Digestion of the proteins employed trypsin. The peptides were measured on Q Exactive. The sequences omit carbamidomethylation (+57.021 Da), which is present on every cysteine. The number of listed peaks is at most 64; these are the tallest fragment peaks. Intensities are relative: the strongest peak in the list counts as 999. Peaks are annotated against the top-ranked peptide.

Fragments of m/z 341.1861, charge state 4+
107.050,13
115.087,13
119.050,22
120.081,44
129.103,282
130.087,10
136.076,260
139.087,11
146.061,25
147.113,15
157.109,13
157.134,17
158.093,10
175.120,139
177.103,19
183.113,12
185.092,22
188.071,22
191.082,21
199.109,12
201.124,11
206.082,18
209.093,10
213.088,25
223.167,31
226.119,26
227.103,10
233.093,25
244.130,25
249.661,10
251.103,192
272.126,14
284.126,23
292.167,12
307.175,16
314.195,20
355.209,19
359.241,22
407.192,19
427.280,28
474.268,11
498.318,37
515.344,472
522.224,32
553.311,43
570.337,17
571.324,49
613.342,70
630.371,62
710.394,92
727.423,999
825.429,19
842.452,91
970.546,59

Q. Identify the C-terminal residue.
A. The residue is arginine (R).

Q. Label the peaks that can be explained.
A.
136.08,imm. Y
157.11,y1-18
158.09,y1-17
175.12,y1
185.09,int. DP-28
201.12,a2
213.09,int. DP
244.13,int. KD
249.66,y4-17(2+)
284.13,int. PDA
292.17,int. YK
307.18,y5-17(2+)
314.20,y2-17
355.21,y6-18(2+)
407.19,int. DYK
427.28,y3-17
498.32,y4-17
515.34,y4
522.22,int. DYKD
553.31,int. PDALR
613.34,y5-17
630.37,y5
710.39,y6-17
727.42,y6
825.43,y7-17
842.45,y7
970.55,y8

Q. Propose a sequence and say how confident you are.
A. IDYKDPDALRR (confidence 99%)

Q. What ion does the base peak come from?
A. That's y6 at m/z 727.423, in other words the last 6 residues (PDALRR), charge 1+.

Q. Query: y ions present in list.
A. y1, y4, y5, y6, y7 and y8.

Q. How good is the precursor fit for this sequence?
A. Against the calculated m/z of 341.1848, the error is +3.9 ppm.